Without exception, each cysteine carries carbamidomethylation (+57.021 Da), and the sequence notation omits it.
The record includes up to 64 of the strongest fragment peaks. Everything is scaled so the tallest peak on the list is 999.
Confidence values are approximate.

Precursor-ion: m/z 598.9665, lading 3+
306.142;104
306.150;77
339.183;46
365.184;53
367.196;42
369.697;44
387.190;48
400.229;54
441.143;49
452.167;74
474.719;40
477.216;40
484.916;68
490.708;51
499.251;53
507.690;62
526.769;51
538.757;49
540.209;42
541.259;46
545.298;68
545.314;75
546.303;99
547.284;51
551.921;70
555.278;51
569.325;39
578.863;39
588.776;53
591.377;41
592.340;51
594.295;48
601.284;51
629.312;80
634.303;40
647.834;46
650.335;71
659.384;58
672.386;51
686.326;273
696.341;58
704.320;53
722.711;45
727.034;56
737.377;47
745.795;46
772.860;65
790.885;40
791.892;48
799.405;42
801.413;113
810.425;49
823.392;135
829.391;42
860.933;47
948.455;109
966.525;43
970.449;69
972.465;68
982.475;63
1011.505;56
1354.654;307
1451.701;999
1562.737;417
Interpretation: TIEPPTSVFHSNFYR, 99%
Modified residues: none | Elemental formula: C83H119N21O24 | Matched intensity: 44% | Bond coverage: 7 of 14 | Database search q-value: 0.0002 | Protein match: Uncharacterized protein (Fjoh_3605, A5FDV1) | Neutral mass: 1793.878 Da | Order taken from the database: T1-I2, T6-V8, S11-R15
Fragment matches:
m/z 1451.701: y12
m/z 1562.737: y13-H2O
m/z 1354.654: y11
m/z 686.326: y5
m/z 823.392: y6
m/z 629.312: y10++
m/z 970.449: y7
m/z 555.278: b10++
m/z 477.216: y7-NH3++
m/z 790.885: y13++

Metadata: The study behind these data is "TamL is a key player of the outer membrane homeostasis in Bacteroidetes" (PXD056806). The analysed material came from Flavobacterium johnsoniae. Sample details: medium: CYE medium. Digestion of the proteins employed trypsin. Instrument for these spectra: timsTOF Pro.